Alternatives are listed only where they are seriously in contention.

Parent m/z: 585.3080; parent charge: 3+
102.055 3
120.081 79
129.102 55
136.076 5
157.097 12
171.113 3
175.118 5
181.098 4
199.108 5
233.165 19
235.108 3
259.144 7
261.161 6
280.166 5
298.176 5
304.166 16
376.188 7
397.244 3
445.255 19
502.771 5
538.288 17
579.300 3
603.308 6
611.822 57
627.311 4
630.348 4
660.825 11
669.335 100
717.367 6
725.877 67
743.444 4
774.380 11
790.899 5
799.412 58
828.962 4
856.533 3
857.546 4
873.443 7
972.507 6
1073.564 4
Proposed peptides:
1) GVFLDFADEIKRMGR (near certain)
Molecular formula: C78H124N22O22S
Theoretical neutral mass: 1752.8981 Da
Precursor mass error: +2.3 ppm
Backbone bonds with an ion: 8 of 14
Source protein: succinate dehydrogenase (Amuc_0985, B2UQS9)
Location: 368-382
Species: Akkermansia muciniphila
Explained peaks: 175.118 = y1 | 445.255 = y7^2+ | 502.771 = y8^2+ | 538.288 = y9^2+ | 611.822 = y10^2+ | 669.335 = y11^2+ | 725.877 = y12^2+ | 799.412 = y13^2+ | 157.097 = b2 | 304.166 = b3 | 630.348 = y5-17 | 603.308 = y10-17^2+ | 660.825 = y11-17^2+ | 717.367 = y12-17^2+ | 790.899 = y13-17^2+ | 129.102 = a2 | 579.300 = p-18^3+ | 233.165 = internal FL-28 | 261.161 = internal FL | 376.188 = internal FLD | 102.055 = immonium E | 120.081 = immonium F

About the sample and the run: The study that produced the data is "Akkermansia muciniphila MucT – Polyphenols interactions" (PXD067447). The sample was prepared from Akkermansia muciniphila ATCC BAA-835. Sample details: strain: MucT (ATCC BAA-835); material: cells; medium: basal medium; treatment: vehicle control; time: 12 h. The proteins underwent trypsin digestion. Acquisition details: instrument Orbitrap Exploris 480, fragmentation HCD.